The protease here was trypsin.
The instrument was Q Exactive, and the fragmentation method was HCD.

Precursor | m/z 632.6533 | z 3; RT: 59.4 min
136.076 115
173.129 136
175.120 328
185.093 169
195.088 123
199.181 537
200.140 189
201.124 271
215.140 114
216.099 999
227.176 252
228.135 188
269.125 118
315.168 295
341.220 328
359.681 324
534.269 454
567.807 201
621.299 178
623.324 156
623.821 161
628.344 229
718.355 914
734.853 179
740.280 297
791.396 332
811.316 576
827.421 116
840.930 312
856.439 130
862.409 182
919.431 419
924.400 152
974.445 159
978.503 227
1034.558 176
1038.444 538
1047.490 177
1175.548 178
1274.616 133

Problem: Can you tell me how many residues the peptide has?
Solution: 18 amino acid residues.

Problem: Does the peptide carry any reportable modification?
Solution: No, there is none to report.

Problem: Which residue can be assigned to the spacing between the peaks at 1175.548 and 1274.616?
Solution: The observed gap, 99.068, agrees with the residue mass of valine (V), 99.068.

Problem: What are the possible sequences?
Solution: TNVLGHVQQGGSPSPFDR
Estimated probability: 0.99

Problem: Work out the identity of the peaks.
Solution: 175.120 [y1], 185.093 [internal SP], 195.088 [internal GH], 200.140 [internal VQ-CO], 216.099 [b2], 228.135 [internal VQ], 315.168 [b3], 359.681 [y6++], 534.269 [y4], 621.299 [y5], 718.355 [y6], 734.853 [y14++], 791.396 [y15++], 840.930 [y16++], 862.409 [y8], 919.431 [y9], 1047.490 [y10], 1175.548 [y11], 1274.616 [y12]

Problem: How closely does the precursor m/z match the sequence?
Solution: The calculated m/z is 632.6501, so the error is +5.0 ppm.

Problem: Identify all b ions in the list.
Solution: b2 and b3.